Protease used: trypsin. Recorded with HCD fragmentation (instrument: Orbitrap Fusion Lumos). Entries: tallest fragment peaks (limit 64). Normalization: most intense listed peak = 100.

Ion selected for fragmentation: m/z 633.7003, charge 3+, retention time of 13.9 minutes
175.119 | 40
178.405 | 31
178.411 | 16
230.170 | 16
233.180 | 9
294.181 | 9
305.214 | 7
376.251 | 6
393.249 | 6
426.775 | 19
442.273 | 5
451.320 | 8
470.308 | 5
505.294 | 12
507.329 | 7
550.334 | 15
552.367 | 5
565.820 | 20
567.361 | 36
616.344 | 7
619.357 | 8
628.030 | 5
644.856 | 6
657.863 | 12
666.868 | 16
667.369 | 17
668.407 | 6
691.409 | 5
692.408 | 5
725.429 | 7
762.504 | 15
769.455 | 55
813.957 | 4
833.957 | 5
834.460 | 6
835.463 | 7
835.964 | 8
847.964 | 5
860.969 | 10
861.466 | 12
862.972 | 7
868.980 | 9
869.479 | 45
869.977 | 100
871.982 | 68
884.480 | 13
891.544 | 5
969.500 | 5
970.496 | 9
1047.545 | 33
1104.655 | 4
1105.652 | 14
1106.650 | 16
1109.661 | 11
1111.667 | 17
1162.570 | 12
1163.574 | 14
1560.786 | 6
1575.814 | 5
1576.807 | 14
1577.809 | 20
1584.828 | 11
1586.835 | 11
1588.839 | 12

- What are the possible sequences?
  [TMTpro]-K[TMTpro]DYDTTPPVVR (confidence 99%)

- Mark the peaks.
  - y1, 175.119
- internal PPV, 294.181
- tag ion, 305.214
- internal PPVV, 393.249
- b2²⁺, 426.775
- y4, 470.308
- y5-NH3, 550.334
- b4²⁺, 565.820
- y5, 567.361
- b5²⁺, 616.344
- b6-H2O²⁺, 657.863
- b6²⁺, 666.868
- b6²⁺+i, 667.369
- y6, 668.407
- y7, 769.455
- y8, 884.480
- y9, 1047.545
- y10, 1162.570
- y10+i, 1163.574

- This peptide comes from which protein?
  Complement C3 (C3, Q2UVX4, Bos taurus), residues 1243 to 1253.

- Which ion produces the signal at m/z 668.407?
  Ion: y6. m/z: 668.407. Corresponds to the last 6 residues (TPPVVR), charge 1+.

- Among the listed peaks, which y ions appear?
  y1, y4, y5, y6, y7, y8, y9 and y10.

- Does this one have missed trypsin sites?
  Yes: after K1 (1 in all).